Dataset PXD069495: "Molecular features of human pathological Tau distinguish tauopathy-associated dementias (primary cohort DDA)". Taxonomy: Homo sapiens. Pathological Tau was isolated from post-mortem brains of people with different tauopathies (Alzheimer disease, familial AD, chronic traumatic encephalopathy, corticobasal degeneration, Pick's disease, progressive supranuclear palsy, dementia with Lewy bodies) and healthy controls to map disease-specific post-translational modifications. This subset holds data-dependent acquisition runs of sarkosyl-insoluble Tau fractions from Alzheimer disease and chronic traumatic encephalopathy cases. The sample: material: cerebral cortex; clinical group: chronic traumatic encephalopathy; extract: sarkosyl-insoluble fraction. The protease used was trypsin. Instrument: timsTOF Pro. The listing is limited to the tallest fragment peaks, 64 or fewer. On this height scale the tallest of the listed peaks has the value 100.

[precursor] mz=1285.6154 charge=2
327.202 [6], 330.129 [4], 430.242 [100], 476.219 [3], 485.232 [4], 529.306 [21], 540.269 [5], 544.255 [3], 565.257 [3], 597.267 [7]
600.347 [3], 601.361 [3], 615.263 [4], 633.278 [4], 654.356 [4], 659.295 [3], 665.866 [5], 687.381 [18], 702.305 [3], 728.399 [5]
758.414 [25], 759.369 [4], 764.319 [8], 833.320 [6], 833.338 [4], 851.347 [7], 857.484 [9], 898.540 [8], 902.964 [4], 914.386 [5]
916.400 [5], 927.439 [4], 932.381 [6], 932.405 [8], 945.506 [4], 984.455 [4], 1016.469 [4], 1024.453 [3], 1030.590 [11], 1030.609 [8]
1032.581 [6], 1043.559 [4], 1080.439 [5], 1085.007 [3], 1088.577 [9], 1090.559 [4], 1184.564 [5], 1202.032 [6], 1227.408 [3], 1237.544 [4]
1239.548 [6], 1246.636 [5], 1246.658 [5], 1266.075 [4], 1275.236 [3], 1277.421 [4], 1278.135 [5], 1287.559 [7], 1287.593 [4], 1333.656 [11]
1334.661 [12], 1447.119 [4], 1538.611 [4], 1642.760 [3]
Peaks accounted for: [(430.242, "y4"), (529.306, "y5"), (600.347, "y6"), (687.381, "y7"), (758.414, "y8"), (857.484, "y9"), (1088.577, "y12"), (1246.636, "y14"), (1333.656, "y15"), (1184.564, "y25^2+"), (633.278, "b6"), (764.319, "b7"), (851.347, "b8"), (1237.544, "b12"), (615.263, "b6-18"), (833.338, "b8-18"), (932.405, "b9-18"), (1334.661, "y15 iso1")]
Putative peptide: DSSLTEMSVSSISSAGSSVASAVPSAR [0.99]
PTMs: none
Elemental formula: C103H176N30O44S
Calculated mass: 2569.2177 Da
Precursor error: -0.6 ppm
Matched intensity: 55%
Bond coverage: 13 of 26
Observed mass: 2569.216 Da
Order not shown by the fragments: D1-S2, S3-E6, V9-I12, S14-A15, G16-S18, P24-R27